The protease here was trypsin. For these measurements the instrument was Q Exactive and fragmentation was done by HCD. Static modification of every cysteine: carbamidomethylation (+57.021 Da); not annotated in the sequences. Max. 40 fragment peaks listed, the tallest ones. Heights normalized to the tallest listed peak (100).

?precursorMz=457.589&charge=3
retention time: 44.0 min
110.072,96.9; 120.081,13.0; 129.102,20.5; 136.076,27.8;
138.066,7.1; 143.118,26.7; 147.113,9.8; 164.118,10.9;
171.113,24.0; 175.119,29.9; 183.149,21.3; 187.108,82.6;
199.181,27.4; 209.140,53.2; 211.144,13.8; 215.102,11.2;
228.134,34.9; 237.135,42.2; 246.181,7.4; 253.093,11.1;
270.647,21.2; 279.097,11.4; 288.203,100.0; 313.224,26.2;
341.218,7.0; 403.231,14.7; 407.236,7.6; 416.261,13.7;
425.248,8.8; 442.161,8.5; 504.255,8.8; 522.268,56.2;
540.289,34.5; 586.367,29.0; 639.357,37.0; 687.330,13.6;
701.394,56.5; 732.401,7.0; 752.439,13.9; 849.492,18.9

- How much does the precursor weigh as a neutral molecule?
  By the relation M = (m/z − 1.00728) × 3, M is 1369.745 Da.

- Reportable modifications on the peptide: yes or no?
  No, there is none to report.

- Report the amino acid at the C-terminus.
  That is arginine (R).

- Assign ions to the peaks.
  175.119: y1+ +R
288.203: y2+ +I
403.231: y3+ +D
540.289: y4+ +H
270.647: y4++
639.357: y5+ +V
752.439: y6+ +L
849.492: y7+ +P
425.248: y7++
237.135: b2+ +HV
407.236: b4+ +GL
522.268: b5+ +D
732.401: b7+ +PL
504.255: b5-H2O+
209.140: a2+
143.118: internal-GL-CO
171.113: internal-GL
183.149: internal-PL-CO
211.144: internal-PL
253.093: internal-HD
110.072: imm(H)

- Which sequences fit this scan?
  {"HVGLDPLVHDIR": "firm, 99%"}

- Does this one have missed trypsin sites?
  It has none.

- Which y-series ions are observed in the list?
  y1, y2, y3, y4, y5, y6 and y7.

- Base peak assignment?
  At m/z 288.203 the ion is y2+, which denotes the last 2 residues (IR), charge 1+.

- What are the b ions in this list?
  b2, b4, b5 and b7.